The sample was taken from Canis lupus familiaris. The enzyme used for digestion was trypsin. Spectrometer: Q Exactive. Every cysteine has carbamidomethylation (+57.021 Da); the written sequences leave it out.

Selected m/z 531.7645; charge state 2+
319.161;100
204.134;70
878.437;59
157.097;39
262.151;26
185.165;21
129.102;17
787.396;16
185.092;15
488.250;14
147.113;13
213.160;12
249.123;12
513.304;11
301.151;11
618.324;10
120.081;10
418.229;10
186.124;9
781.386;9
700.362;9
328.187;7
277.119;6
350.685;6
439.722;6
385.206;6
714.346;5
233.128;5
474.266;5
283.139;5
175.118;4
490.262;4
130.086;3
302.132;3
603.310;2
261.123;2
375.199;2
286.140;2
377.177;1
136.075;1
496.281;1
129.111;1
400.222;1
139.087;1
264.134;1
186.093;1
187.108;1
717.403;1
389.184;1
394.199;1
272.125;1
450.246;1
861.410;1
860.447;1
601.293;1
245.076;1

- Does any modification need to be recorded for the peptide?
  No, none to report.

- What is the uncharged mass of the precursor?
  1061.514 Da, calculated as (m/z − 1.00728) × 2.

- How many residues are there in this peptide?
  9 residues in total.

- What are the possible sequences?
  1) SPPYQLDSR, 99%

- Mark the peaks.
  * 175.118 = y1
* 262.151 = y2
* 377.177 = y3
* 490.262 = y4
* 618.324 = y5
* 781.386 = y6
* 878.437 = y7
* 439.722 = y7^2
* 488.250 = y8^2
* 185.092 = b2
* 601.293 = y5-NH3
* 301.151 = y5-NH3^2
* 861.410 = y7-NH3
* 264.134 = b3-H2O
* 157.097 = a2
* 389.184 = int. PYQ
* 714.346 = int. PPYQLD
* 136.075 = immonium Y
Probably co-isolated: FESPEVAER, charge 2, m/z 532.26; its peaks: b2 277.119, y3 375.199, y4 474.266, y5 603.310, y6 700.362, y7 787.396